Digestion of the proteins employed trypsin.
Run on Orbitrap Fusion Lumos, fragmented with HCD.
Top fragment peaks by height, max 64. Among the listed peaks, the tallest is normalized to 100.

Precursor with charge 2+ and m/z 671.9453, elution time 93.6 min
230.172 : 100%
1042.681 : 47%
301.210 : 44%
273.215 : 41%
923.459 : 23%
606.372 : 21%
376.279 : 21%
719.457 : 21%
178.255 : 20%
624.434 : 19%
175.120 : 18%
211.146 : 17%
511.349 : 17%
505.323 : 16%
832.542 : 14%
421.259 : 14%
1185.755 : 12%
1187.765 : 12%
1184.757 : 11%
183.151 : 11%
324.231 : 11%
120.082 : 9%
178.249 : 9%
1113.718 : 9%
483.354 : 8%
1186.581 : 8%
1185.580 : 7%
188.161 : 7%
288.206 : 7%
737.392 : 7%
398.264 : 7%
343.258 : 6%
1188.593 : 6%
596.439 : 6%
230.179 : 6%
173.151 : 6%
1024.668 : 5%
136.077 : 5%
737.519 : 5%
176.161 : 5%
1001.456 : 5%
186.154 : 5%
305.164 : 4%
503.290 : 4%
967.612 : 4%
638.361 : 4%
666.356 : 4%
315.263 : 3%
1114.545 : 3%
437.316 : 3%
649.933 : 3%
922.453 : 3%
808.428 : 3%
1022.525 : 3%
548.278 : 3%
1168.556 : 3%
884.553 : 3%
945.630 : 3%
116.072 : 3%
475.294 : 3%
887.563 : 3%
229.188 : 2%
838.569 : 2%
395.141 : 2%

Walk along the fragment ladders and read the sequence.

Precursor: m/z 671.9453; charge: 2+; neutral mass: 1341.876 Da.

From the C-terminus, the y series, with water plus one proton (19.018) as its origin:
y1 376.279: +357.261 = K(+229.16)
y2 505.323: +129.044 = E
y3 606.372: +101.049 = T
y4 719.457: +113.085 = L/I
y5 832.542: +113.085 = L/I
y6 945.630: +113.088 = L/I
y7 1042.681: +97.051 = P
Step from the last y ion to MH+: 300.20 = A with the terminal +229.16

b ladder, starting at 1.007 for a proton, read from the N-terminus:
b1 301.210: +300.203 = A with the terminal +229.16
b2 398.264: +97.054 = P
b3 511.349: +113.085 = L/I
b4 624.434: +113.085 = L/I
b5 737.519: +113.085 = L/I
b6 838.569: +101.050 = T
b7 967.612: +129.043 = E
Gap from the last b ion to MH+ - H2O: 357.26 = K(+229.16)

We match the spectrum to [TMT6plex]-APLLLTEK[TMT6plex], calculated mass 1341.864 Da. These steps cannot tell L from I.

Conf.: 0.99
Explained peaks: 183.151 (int. PL-CO); 211.146 (int. PL); 230.172 (intact tag); 273.215 (a(1)); 301.210 (b(1)); 324.231 (int. PLL); 376.279 (y(1)); 398.264 (b(2)); 437.316 (int. PLLL); 483.354 (a(3)); 505.323 (y(2)); 511.349 (b(3)); 596.439 (a(4)); 606.372 (y(3)); 624.434 (b(4)); 719.457 (y(4)); 737.519 (b(5)); 832.542 (y(5)); 838.569 (b(6)); 945.630 (y(6)); 967.612 (b(7)); 1024.668 (y(7)-H2O); 1042.681 (y(7))